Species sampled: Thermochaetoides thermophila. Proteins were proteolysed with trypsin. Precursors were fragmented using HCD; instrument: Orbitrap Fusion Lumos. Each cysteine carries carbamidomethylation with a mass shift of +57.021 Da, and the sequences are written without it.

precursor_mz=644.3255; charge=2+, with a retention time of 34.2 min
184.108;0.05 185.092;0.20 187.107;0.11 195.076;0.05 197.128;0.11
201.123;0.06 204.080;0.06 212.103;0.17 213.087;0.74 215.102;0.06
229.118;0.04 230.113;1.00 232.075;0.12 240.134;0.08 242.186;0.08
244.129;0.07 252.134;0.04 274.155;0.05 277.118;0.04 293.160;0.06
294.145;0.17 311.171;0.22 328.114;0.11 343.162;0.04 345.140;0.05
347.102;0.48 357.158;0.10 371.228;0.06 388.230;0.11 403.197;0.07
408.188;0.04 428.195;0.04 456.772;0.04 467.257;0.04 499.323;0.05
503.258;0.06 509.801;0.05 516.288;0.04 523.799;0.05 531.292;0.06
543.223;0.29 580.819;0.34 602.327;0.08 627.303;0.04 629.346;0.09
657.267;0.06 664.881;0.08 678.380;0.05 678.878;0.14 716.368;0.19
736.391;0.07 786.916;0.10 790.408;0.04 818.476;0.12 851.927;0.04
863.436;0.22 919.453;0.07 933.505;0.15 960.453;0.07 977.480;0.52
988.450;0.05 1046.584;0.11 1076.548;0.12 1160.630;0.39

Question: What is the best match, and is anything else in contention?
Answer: NPVNFNVDNVR - high

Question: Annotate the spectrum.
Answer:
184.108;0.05 [a(2)] 185.092;0.20 [?] 187.107;0.11 [?] 195.076;0.05 [b(2)-NH3] 197.128;0.11 [?]
201.123;0.06 [?] 204.080;0.06 [?] 212.103;0.17 [b(2)] 213.087;0.74 [?] 215.102;0.06 [?]
229.118;0.04 [?] 230.113;1.00 [?] 232.075;0.12 [?] 240.134;0.08 [?] 242.186;0.08 [?]
244.129;0.07 [?] 252.134;0.04 [?] 274.155;0.05 [?] 277.118;0.04 [?] 293.160;0.06 [b(3)-H2O]
294.145;0.17 [b(3)-NH3] 311.171;0.22 [b(3)] 328.114;0.11 [?] 343.162;0.04 [?] 345.140;0.05 [?]
347.102;0.48 [?] 357.158;0.10 [?] 371.228;0.06 [?] 388.230;0.11 [y(3)] 403.197;0.07 [?]
408.188;0.04 [b(4)-NH3] 428.195;0.04 [?] 456.772;0.04 [?] 467.257;0.04 [?] 499.323;0.05 [?]
503.258;0.06 [y(4)] 509.801;0.05 [?] 516.288;0.04 [?] 523.799;0.05 [?] 531.292;0.06 [?]
543.223;0.29 [?] 580.819;0.34 [?] 602.327;0.08 [y(5)] 627.303;0.04 [?] 629.346;0.09 [?]
657.267;0.06 [?] 664.881;0.08 [?] 678.380;0.05 [?] 678.878;0.14 [?] 716.368;0.19 [y(6)]
736.391;0.07 [?] 786.916;0.10 [?] 790.408;0.04 [?] 818.476;0.12 [?] 851.927;0.04 [?]
863.436;0.22 [y(7)] 919.453;0.07 [?] 933.505;0.15 [?] 960.453;0.07 [y(8)-NH3] 977.480;0.52 [y(8)]
988.450;0.05 [?] 1046.584;0.11 [?] 1076.548;0.12 [y(9)] 1160.630;0.39 [?]

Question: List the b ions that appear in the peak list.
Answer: b2 and b3.

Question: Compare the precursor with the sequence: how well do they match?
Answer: Theory gives m/z 644.3257; the error is then -0.2 ppm.

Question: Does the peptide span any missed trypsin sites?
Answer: Zero missed sites.

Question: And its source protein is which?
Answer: T-complex protein 1 subunit theta-like protein (CTHT_0026160, G0S6B5, Chaetomium thermophilum), residues 193 to 203.